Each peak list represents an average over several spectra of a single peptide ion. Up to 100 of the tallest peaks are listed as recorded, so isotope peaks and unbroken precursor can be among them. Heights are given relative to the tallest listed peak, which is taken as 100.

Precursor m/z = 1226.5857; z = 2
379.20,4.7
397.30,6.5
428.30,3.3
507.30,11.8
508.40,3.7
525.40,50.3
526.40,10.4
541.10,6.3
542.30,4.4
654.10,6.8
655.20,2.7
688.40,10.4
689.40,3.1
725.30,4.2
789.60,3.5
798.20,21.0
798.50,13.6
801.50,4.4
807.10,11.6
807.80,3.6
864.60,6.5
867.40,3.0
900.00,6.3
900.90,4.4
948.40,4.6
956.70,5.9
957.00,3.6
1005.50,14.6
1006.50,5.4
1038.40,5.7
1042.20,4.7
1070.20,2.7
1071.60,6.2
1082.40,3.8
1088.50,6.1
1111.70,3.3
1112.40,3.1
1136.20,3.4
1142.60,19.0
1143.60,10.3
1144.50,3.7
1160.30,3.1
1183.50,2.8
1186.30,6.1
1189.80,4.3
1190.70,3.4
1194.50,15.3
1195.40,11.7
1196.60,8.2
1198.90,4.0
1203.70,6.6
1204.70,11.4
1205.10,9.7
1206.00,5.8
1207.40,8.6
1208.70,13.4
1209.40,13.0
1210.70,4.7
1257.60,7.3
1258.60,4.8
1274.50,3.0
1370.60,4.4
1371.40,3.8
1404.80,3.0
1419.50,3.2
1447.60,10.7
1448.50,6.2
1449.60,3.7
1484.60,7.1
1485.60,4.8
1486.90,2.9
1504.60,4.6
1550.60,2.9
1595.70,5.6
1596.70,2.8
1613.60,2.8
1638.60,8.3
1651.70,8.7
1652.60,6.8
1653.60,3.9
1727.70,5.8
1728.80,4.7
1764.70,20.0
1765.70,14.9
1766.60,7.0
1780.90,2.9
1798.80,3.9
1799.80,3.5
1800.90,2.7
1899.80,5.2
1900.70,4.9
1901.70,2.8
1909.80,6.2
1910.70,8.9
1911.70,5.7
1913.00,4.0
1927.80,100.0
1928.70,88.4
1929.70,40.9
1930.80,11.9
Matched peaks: 428.30 -> y4, 525.40 -> y5 +P, 688.40 -> y6 +Y, 801.50 -> y7 +L, 948.40 -> y8 +F, 1005.50 -> y9 +G, 1142.60 -> y10 +H, 1257.60 -> y11 +D, 807.10 -> y14^2 +QNI, 864.60 -> y15^2 +D, 1798.80 -> y16 +A, 900.00 -> y16^2, 1111.70 -> y19^2 +FYL, 541.10 -> b4, 654.10 -> b5 +L, 725.30 -> b6 +A, 1082.40 -> b9 +DQN, 1447.60 -> b12 +IDH, 1504.60 -> b13 +G, 1651.70 -> b14 +F, 1764.70 -> b15 +L, 1927.80 -> b16 +Y, 507.30 -> y5-18, 1595.70 -> y14-17, 1780.90 -> y16-18, 1909.80 -> b16-18, 1910.70 -> b16-17, 1899.80 -> a16, 508.40 -> y5-18 isotope, 526.40 -> y5 isotope, 655.20 -> b5 isotope, 689.40 -> y6 isotope, 1006.50 -> y9 isotope, 1143.60 -> y10 isotope, 1258.60 -> y11 isotope, 1448.50 -> b12 isotope, 1596.70 -> y14-17 isotope, 1652.60 -> b14 isotope, 1765.70 -> b15 isotope, 1799.80 -> y16 isotope, 1911.70 -> b16-17 isotope, 1928.70 -> b16 isotope
Suggested sequence: C(+39.99)SFYLADQNIDHGFLYPPAIK
Reliability: high
Matched intensity: 58%; Bonds covered: 14 of 20; From protein: Ectonucleotide pyrophosphatase/phosphodiesterase family member 3 (Enpp3, P97675); Location: 679-699; Residues the ladder does not order: C1-S2, F3-Y4, Q8-N9, P18-K21

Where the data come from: Source organism: Rattus norvegicus. Dissociation method: CID. The fragment scans are low resolution (about ±0.5 m/z).